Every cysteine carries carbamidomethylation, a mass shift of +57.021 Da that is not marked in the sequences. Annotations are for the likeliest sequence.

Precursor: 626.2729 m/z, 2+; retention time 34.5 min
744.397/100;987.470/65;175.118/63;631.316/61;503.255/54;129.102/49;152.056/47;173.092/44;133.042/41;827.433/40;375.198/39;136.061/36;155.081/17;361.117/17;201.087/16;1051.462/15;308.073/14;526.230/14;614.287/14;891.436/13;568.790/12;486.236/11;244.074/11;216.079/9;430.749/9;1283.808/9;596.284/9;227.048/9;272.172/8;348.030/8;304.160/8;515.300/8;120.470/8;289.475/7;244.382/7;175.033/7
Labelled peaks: 175.118 -> y1 +R; 304.160 -> y2 +E; 375.198 -> y3 +A; 503.255 -> y4 +Q; 631.316 -> y5 +Q; 744.397 -> y6 +L; 891.436 -> y7 +M[Oxidation]; 1051.462 -> y8 +C; 526.230 -> y8^2+; 201.087 -> b2 +AE; 361.117 -> b3 +C; 486.236 -> y4-NH3; 614.287 -> y5-NH3; 827.433 -> y7-CH4SO; 987.470 -> y8-CH4SO; 173.092 -> a2; 308.073 -> internal CM[Oxidation]; 133.042 -> Imm-C(cam)
Putative peptide: AECM[Oxidation]LQQAER, probability 0.90
Modifications: oxidation on M4; Molecular formula: C48H82N16O19S2; Theoretical neutral mass: 1250.5384 Da; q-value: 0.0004; Source protein: Plastin-2 (LCP1, P13796)

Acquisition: Organism: Homo sapiens. The sample: material: cancer cell line. Digestion of the proteins employed trypsin. Mass spectrometer: Q Exactive Plus. Fragmentation method: HCD.